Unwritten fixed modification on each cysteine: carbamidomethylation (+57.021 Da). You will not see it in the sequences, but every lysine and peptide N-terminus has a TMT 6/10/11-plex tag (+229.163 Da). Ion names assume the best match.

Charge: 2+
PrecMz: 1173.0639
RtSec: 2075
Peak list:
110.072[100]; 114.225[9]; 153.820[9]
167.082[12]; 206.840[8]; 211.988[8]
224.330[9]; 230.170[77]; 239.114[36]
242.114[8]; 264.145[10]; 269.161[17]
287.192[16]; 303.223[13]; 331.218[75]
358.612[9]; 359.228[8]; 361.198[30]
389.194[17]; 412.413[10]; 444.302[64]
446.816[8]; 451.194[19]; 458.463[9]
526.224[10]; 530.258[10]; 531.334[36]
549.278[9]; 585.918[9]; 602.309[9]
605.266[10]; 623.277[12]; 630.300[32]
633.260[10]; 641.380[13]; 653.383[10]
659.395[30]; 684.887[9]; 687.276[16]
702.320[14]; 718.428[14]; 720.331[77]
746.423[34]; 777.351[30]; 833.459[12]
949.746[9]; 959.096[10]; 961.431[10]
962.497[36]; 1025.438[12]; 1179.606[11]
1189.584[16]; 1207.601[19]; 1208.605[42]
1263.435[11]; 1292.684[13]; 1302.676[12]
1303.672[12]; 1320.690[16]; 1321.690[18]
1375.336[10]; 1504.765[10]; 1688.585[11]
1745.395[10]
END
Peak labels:
- 110.072: Imm-H
- 230.170: cleaved tag
- 239.114: HT internal
- 242.114: PSG internal
- 303.223: a1+
- 331.218: b1+
- 444.302: b2+
- 531.334: b3+
- 641.380: b4-H2O+
- 659.395: b4+
- 687.276: y6+
- 718.428: a5+
- 746.423: b5+
- 833.459: b6+
- 962.497: b7+
- 1025.438: y10+
- 1179.606: a10+
- 1189.584: b10-H2O+
- 1207.601: b10+
- 1292.684: a11+
- 1302.676: b11-H2O+
- 1303.672: b11-NH3+
- 1320.690: b11+
- 1321.690: b11+ 13C
- 1504.765: b13+
Shortlist:
1. TLSQSSESGTLPSGPP(ox)GHTME | tentative
2. TLSQSSESGTLPSGPPGHTM(ox)E | speculative
Positional isomers that this scan does not fully resolve.
Protein match: Protein NDRG2 (Ndrg2, Q9QYG0)
Location: 348-368

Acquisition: The analysed material came from Mus musculus. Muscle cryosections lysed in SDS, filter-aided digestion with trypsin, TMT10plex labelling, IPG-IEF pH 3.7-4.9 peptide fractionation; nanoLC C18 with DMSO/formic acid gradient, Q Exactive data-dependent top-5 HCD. Experimental condition: strain: C57BL/6 background; material: tibialis anterior muscle; health: mixed: healthy and Duchenne muscular dystrophy models; time: 16 weeks of age; multiplexed genotypes: wild type, mdx, mdx52 (3 mice each); fraction: IEF fraction 55. The digest was prepared with trypsin. Which instrument and fragmentation? Q Exactive and HCD.